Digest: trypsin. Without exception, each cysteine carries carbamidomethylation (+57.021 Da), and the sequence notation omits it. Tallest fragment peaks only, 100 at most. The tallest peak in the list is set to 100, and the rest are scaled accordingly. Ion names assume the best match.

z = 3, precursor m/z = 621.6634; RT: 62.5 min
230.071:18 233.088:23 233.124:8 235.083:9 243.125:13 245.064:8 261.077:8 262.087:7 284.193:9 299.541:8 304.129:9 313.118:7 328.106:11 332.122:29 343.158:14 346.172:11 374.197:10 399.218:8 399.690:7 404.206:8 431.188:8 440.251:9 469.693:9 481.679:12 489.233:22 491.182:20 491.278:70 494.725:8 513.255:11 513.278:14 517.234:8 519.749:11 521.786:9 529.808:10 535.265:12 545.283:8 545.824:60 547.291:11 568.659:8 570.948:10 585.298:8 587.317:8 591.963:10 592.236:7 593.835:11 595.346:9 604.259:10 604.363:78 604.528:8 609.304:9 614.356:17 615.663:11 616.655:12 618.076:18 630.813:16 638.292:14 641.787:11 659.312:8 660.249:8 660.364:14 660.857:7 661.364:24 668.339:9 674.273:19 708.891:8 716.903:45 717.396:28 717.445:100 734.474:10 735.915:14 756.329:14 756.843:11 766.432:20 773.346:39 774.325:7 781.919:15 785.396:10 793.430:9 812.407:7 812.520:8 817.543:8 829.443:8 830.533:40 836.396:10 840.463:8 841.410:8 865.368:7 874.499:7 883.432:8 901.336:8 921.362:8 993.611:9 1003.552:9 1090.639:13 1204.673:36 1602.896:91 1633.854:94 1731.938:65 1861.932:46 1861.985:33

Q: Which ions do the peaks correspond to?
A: AVL internal (284.19) | a3 (304.13) | b3 (332.12) | LND internal (343.16) | b4 (431.19) | DPYI internal (489.23) | y4 (491.28) | y9^2+ (545.82) | y5 (604.36) | precursor-H2O^3+ (615.66) | y11^2+ (660.36) | y12^2+ (716.90) | y6 (717.45) | b7-NH3 (756.33) | y13^2+ (766.43) | b7 (773.35) | y14-NH3^2+ (793.43) | y7-H2O (812.52) | y7 (830.53) | y9 (1090.64) | y14 (1602.90) | y15 (1731.94)

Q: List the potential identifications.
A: {"MEAVLNDPYILITDKK": "99%"}

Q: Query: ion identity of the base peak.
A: m/z 717.445 is y6: the last 6 residues (LITDKK), charge 1+.

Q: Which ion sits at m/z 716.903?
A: The m/z 716.903 peak is y12^2+, meaning the last 12 residues (LNDPYILITDKK), charge 2+.

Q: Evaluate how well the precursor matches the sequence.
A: Calculation gives m/z 621.6693, hence an error of -9.4 ppm.

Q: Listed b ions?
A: b3, b4 and b7.